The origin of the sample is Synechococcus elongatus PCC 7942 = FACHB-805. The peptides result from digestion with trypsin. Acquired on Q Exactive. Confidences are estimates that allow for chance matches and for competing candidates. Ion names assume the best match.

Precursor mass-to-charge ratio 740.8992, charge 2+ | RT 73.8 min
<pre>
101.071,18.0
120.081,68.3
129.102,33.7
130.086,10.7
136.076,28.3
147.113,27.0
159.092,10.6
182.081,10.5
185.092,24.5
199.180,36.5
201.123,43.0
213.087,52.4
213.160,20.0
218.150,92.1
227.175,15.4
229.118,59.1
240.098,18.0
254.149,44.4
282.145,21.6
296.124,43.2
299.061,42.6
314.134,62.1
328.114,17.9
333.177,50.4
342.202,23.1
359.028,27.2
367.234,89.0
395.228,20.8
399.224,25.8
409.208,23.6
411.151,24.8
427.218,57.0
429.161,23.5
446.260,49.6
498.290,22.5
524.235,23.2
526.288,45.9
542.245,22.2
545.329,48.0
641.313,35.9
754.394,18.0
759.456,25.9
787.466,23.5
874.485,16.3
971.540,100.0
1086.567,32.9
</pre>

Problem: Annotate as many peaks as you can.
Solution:
101.071 imm. Q
129.102 y1-H2O
130.086 y1-NH3
147.113 y1
201.123 y2-NH3
218.150 y2
254.149 a3
282.145 b3
296.124 int PDT-H2O
314.134 int PDT
328.114 int DPD
333.177 y3
342.202 int LID
367.234 a4
395.228 b4
399.224 int GLID
427.218 int PDTI
429.161 int DPDT
446.260 y4
526.288 int PDTIV
545.329 y5
759.456 y7
874.485 y8
971.540 y9
1086.567 y10

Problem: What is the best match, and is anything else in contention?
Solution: [Gln->pyro-Glu]-QGLIDPDTIVIDAK
P(correct): 99%

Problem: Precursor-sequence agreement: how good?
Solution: The error is +1.2 ppm relative to the theoretical m/z of 740.8983.

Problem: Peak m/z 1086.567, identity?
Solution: At m/z 1086.567: y10, corresponding to the last 10 residues (DPDTIVIDAK), charge 1+.

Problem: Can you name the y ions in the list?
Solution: y1, y2, y3, y4, y5, y7, y8, y9 and y10.